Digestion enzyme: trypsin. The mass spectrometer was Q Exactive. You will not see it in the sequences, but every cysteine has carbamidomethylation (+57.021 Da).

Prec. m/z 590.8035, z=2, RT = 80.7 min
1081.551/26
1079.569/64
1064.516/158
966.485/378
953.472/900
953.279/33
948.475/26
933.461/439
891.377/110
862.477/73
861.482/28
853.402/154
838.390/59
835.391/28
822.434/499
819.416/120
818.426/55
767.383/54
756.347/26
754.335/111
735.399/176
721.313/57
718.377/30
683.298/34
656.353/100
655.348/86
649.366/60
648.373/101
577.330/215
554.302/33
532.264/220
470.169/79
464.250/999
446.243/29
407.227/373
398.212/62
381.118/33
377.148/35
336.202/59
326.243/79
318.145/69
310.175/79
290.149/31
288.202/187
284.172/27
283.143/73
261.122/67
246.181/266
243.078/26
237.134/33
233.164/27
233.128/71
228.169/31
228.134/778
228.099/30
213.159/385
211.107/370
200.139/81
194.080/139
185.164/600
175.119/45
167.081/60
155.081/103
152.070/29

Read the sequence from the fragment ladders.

Precursor m/z 590.8035 at 2+ works out to 1179.592 Da neutral mass.

y ladder from the C-terminus, baseline water + proton = 19.018:
y2 310.175: +291.157 = a mass that would fit K + Y
y3 407.227: +97.052 = P
y4 464.250: +57.023 = G
y5 577.330: +113.080 = L/I
y6 648.373: +71.043 = A
y7 735.399: +87.026 = S
y8 822.434: +87.035 = S
y9 953.472: +131.038 = M
MH+ exceeds the last y ion by 227.13, corresponding to a mass that would fit A + R, or L/I + N, or Q + V

Sequence with mass gaps: <gap 227.13>MSSALGP<gap 291.157>. L is written for L/I.

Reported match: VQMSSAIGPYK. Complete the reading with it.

227.13 = VQ (calculated 227.127)
291.157 = YK (calculated 291.158)
The peptide's calculated mass is 1179.596 Da.

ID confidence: 99%
Explained peaks: 155.081 [int. GP]; 200.139 [a2+]; 211.107 [b2-NH3+]; 228.134 [b2+]; 233.128 [int. PY-CO]; 261.122 [int. PY]; 310.175 [y2+]; 318.145 [int. GPY]; 377.148 [int. MSSA]; 407.227 [y3+]; 464.250 [y4+]; 532.264 [y10-H2O++]; 577.330 [y5+]; 648.373 [y6+]; 718.377 [y7-NH3+]; 735.399 [y7+]; 822.434 [y8+]; 953.472 [y9+]